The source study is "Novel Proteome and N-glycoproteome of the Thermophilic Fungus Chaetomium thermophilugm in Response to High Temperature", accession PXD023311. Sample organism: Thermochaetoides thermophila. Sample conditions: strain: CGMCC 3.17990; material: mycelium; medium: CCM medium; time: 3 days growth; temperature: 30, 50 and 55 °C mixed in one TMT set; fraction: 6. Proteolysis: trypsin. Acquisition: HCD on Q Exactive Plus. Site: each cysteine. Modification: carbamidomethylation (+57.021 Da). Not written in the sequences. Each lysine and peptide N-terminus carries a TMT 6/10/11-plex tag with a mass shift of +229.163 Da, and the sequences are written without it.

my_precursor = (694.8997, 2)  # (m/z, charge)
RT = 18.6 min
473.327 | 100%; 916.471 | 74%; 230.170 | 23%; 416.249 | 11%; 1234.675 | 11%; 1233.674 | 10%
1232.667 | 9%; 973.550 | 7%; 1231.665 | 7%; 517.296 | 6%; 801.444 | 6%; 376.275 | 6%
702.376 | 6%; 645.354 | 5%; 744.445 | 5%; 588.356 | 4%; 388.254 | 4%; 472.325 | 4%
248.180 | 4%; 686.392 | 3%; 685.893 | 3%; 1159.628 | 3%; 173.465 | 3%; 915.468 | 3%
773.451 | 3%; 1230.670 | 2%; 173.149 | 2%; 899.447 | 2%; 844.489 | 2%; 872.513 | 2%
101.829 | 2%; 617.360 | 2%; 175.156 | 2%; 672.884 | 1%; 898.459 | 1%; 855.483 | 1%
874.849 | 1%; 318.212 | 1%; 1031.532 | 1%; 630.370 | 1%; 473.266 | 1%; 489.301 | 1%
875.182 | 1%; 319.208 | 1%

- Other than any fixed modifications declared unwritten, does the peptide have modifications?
  No.

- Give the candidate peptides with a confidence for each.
  * WTQGVDPK (99%)

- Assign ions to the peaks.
  y1 376.275, y2 473.327, y3 588.356, y5 744.445, y7 973.550, b1 416.249, b2 517.296, b3 645.354, b4 702.376, b5 801.444, b6 916.471, y6-NH3 855.483, b6-H2O 898.459, b6-NH3 899.447, a1 388.254, a2 489.301, a3 617.360, a5 773.451, precursor-H2O^2 685.893, precursor-NH3^2 686.392, tag ion 230.170

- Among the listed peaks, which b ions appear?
  b1, b2, b3, b4, b5 and b6.

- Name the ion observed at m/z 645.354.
  m/z 645.354 is assigned as b3, that is, the first 3 residues (WTQ), charge 1+.

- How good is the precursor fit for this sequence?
  Compared with the calculated m/z (694.9005), the error amounts to -1.2 ppm.